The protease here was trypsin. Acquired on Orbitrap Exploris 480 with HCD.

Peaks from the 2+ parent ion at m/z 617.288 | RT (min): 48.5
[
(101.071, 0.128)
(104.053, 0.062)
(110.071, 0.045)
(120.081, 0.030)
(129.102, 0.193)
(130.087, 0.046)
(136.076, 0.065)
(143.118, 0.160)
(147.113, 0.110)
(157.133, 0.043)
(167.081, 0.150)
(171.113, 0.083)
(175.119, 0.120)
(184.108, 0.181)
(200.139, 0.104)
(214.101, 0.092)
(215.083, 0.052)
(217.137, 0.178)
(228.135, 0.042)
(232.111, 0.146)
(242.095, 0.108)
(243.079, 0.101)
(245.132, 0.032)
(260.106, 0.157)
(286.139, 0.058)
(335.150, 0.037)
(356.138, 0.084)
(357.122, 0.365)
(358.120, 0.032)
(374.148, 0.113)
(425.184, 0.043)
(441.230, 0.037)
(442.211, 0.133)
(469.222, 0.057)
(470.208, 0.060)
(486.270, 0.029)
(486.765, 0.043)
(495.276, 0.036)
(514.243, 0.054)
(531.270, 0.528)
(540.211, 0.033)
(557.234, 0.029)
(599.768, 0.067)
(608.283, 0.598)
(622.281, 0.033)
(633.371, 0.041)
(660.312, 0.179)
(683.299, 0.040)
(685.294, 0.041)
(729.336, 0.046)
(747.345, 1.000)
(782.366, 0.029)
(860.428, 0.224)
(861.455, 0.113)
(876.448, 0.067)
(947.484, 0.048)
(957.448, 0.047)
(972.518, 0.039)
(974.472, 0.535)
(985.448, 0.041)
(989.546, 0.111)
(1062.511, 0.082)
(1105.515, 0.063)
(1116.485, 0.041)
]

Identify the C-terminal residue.
Arginine, written R.

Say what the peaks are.
ion	m/z
y1	175.119
y2	335.150
y4	531.270
y5	660.312
y6	747.345
y7	860.428
y8	974.472
y9	1105.515
b2	260.106
b3	374.148
y4-NH3	514.243
y6-H2O	729.336
y8-NH3	957.448
b2-H2O	242.095
b2-NH3	243.079
b3-H2O	356.138
b3-NH3	357.122
b4-H2O	469.222
b4-NH3	470.208
b5-NH3	557.234
b6-H2O	685.294
a1	101.071
a2	232.111
p-H2O^2	608.283
int. NI-CO	200.139
int. NI	228.135
imm M	104.053

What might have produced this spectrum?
{"QMNISEPVC[+57.0215]R": "firm, 99%"}

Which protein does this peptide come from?
ATP-dependent RNA helicase RhlE (rhlE_2, A0A6N2XCW3, Bacteroides intestinalis), residues 5 to 14; number of other genes with the same peptide: 6.

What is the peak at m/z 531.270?
m/z 531.270, ion y4, the last 4 residues (PVCR), charge 1+.